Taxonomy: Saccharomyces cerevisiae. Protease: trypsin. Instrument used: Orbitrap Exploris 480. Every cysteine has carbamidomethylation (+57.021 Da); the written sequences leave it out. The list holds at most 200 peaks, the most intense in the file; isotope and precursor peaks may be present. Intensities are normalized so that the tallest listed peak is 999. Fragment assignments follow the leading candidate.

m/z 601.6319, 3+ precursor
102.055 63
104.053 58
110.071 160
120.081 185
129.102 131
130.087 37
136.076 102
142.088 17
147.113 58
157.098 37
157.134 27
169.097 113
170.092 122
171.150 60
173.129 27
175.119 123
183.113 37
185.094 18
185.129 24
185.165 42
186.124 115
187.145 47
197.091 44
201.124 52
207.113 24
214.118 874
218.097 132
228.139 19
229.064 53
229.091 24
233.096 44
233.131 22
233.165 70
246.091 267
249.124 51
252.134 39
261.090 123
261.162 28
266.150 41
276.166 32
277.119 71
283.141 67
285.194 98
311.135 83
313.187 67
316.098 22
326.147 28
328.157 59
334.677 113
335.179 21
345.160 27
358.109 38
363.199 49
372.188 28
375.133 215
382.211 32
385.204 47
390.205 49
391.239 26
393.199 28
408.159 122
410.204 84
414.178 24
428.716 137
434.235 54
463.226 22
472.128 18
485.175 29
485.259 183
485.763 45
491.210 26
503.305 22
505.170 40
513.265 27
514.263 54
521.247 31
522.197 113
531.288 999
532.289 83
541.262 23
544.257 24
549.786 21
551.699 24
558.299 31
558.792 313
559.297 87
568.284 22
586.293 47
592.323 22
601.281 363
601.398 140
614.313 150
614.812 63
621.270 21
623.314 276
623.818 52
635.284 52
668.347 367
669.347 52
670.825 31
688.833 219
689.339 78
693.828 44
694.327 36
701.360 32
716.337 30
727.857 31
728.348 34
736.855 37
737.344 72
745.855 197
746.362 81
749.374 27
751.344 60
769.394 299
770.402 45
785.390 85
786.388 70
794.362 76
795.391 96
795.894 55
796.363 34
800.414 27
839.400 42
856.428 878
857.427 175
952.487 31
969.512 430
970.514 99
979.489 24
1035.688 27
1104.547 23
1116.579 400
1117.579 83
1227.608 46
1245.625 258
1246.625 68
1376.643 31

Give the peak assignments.
175.119 y1 +R | 276.166 y2 +T | 363.199 y3 +S | 434.235 y4 +A | 531.288 y5 +P | 266.150 y5²⁺ | 668.347 y6 +H | 334.677 y6²⁺ | 769.394 y7 +T | 385.204 y7²⁺ | 856.428 y8 +S | 428.716 y8²⁺ | 969.512 y9 +L | 485.259 y9²⁺ | 1116.579 y10 +F | 558.792 y10²⁺ | 1245.625 y11 +E | 623.314 y11²⁺ | 688.833 y12²⁺ +M | 745.855 y13²⁺ +N | 795.391 y14²⁺ +V | 214.118 b3 +GGV | 313.187 b4 +V | 514.263 y5-NH3 | 839.400 y8-NH3 | 952.487 y9-NH3 | 549.786 y10-H2O²⁺ | 1227.608 y11-H2O | 614.313 y11-H2O²⁺ | 736.855 y13-H2O²⁺ | 737.344 y13-NH3²⁺ | 410.204 b5-NH3 | 186.124 a3 | 285.194 a4 | 129.102 int(GV-CO) | 157.098 int(GV) | 169.097 int(PA) | 173.129 int(LS-CO) | 183.113 int(LS-H2O) | 201.124 int(LS) | 218.097 int(NM-CO) | 233.096 int(ME-CO) | 233.165 int(FL-CO) | 246.091 int(NM) | 249.124 int(EF-CO) | 261.090 int(ME) | 261.162 int(FL) | 277.119 int(EF) | 326.147 int(STH) | 345.160 int(VNM) | 375.133 int(NME) | 390.205 int(EFL) | 408.159 int(MEF) | 102.055 imm E | 104.053 imm M | 110.071 imm H | 120.081 imm F | 335.179 y6²⁺ M+1 | 485.763 y9²⁺ M+1 | 532.289 y5 M+1 | 559.297 y10²⁺ M+1 | 614.812 y11-H2O²⁺ M+1 | 623.818 y11²⁺ M+1 | 669.347 y6 M+1 | 689.339 y12²⁺ M+1 | 746.362 y13²⁺ M+1 | 770.402 y7 M+1 | 795.894 y14²⁺ M+1 | 857.427 y8 M+1 | 970.514 y9 M+1 | 1117.579 y10 M+1 | 1246.625 y11 M+1

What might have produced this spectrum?
GGVVNMEFLSTHPASTR
Certainty: 0.99
Next best: none found

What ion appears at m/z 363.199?
The peak at m/z 363.199 is the ion y3, which here means the last 3 residues (STR), charge 1+.

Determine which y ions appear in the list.
y1, y2, y3, y4, y5, y6, y7, y8, y9, y10, y11, y12, y13 and y14.

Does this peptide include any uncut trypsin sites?
Missed sites: 0.